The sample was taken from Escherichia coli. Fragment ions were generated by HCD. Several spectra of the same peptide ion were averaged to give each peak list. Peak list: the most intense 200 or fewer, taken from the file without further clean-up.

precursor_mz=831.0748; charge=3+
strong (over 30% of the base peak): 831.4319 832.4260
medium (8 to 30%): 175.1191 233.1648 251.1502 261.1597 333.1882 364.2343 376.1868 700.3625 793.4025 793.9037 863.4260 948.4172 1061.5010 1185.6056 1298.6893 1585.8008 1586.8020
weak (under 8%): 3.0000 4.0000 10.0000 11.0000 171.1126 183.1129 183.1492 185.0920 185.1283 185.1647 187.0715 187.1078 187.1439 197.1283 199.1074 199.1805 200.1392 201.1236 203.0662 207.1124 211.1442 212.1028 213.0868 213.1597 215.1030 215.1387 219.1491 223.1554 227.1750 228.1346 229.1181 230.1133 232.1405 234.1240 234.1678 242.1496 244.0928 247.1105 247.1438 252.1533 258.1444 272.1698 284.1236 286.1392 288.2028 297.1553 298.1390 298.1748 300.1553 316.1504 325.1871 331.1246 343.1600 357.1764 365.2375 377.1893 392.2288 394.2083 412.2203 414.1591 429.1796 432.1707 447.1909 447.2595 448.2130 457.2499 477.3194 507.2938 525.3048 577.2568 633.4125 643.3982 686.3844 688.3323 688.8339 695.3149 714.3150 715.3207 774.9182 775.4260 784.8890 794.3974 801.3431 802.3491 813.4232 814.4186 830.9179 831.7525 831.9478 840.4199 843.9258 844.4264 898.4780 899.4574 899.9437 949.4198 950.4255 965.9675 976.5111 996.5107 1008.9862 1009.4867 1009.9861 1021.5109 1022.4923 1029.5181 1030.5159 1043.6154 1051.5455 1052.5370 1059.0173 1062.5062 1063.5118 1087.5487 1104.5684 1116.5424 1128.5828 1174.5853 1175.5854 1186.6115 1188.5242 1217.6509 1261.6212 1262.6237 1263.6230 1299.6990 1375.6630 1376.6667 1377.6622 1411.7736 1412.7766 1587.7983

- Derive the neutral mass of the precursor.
  Using (m/z − 1.00728) × 3, the mass is 2490.203 Da.

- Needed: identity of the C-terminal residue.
  It is arginine (R).

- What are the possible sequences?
  FLDVSDQTPINSIIFSHEDGTR (very high)

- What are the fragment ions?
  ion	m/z
y1	175.12
a2	233.16
a2 isotope	234.17
b2	261.16
PIN internal	325.19
SDQ internal	331.12
y3	333.19
b3	376.19
b3 isotope	377.19
PINS internal	412.22
SDQT internal	432.17
y4	448.21
b4-18	457.25
PINSI internal	525.30
y5	577.26
y12^2	688.33
y12^2 isotope	688.83
y6	714.32
y6 isotope	715.32
y14-17^2	784.89
y14^2	793.40
y14^2 isotope	793.90
y14^2 2nd isotope	794.40
y7	801.34
y7 isotope	802.35
y15^2	843.93
y15^2 isotope	844.43
y8	948.42
y8 isotope	949.42
y8 2nd isotope	950.43
y18^2	1008.99
y18^2 isotope	1009.49
y18^2 2nd isotope	1009.99
y9	1061.50
y9 isotope	1062.51
y9 2nd isotope	1063.51
y10	1174.59
y10 isotope	1175.59
y11	1261.62
y11 isotope	1262.62
y11 2nd isotope	1263.62
y12	1375.66
y12 isotope	1376.67
y12 2nd isotope	1377.66
y14	1585.80
y14 isotope	1586.80
y14 2nd isotope	1587.80

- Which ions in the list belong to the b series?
  b2 and b3.

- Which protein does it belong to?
  Lactose operon repressor (lacI, P03023), residues 147 to 168.

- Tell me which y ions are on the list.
  y1, y3, y4, y5, y6, y7, y8, y9, y10, y11, y12, y14, y15 and y18.

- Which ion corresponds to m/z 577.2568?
  Ion y5 is the peak at m/z 577.2568: the last 5 residues (EDGTR), charge 1+.